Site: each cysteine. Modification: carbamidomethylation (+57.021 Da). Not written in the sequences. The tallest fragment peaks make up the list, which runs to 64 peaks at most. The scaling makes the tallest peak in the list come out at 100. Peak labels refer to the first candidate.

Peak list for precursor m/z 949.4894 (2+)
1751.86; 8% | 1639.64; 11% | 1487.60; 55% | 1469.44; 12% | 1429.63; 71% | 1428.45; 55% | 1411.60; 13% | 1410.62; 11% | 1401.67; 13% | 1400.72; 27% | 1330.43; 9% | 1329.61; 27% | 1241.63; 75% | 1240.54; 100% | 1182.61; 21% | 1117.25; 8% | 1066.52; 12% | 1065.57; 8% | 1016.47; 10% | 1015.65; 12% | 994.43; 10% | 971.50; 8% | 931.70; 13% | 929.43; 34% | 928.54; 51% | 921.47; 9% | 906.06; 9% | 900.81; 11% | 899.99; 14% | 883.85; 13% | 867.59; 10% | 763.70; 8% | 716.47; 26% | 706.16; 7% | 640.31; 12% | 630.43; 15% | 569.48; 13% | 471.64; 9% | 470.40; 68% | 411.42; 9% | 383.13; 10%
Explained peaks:
m/z 470.40: y4
m/z 569.48: y5 +V
m/z 716.47: y6 +F
m/z 928.54: y8 +PD
m/z 1015.65: y9 +S
m/z 1240.54: y11 +PQ
m/z 1400.72: y12 +C
m/z 1487.60: y13 +S
m/z 899.99: y16(2+) +PDV
m/z 411.42: b4
m/z 1182.61: b11
m/z 1329.61: b12 +F
m/z 1428.45: b13 +V
m/z 1751.86: b16 +PLL
m/z 640.31: b6-H2O
m/z 1410.62: b13-H2O
m/z 1411.60: b13-NH3
m/z 383.13: a4
m/z 630.43: a6
m/z 929.43: y8 13C
m/z 1241.63: y11 13C
m/z 1330.43: b12 13C
m/z 1401.67: y12 13C
Potential peptides: {"VPDVSCPQSPDFVPLLK": "almost certain"}
Mods: only the fixed ones
Calculated monoisotopic mass: 1896.9655 Da
Mass error: -0.7 ppm
Explained intensity: 74%
Residues whose order the peaks leave open: P2-V4, P7-Q8, P10-D11, P14-L16

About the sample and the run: Material from Oryza sativa was analysed. Peptides were generated by digestion with trypsin. Recorded on LTQ Orbitrap. Expect fragment mass errors of up to 0.5 m/z.